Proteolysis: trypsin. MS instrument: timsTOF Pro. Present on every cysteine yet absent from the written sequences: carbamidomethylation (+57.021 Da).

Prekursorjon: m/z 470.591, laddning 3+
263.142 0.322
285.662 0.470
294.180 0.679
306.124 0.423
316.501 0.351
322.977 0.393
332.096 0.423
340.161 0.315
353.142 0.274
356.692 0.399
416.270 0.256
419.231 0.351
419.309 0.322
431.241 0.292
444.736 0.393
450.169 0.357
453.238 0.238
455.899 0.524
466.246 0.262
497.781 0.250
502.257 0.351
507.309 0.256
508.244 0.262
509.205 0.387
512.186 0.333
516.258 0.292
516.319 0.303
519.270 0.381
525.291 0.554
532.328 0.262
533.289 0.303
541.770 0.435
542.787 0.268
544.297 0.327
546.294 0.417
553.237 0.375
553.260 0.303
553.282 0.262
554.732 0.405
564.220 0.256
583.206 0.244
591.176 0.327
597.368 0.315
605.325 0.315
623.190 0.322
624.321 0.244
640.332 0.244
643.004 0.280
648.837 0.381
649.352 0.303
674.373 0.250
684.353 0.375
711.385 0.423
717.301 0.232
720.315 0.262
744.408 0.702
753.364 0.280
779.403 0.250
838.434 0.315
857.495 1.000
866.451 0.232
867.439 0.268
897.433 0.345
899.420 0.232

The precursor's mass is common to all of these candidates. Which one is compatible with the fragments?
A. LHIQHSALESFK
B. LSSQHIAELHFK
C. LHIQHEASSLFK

Candidate B. Ion types: b and y; matched: 2 for A, 9 for B and 3 for C.

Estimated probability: 99%
Peak annotations: 294.18 y2 | 431.24 y3 | 497.78 y8(2+) | 553.28 b5 | 605.33 y10(2+) | 640.33 y11-17(2+) | 648.84 y11(2+) | 744.41 y6 | 857.50 y7 | 866.45 b8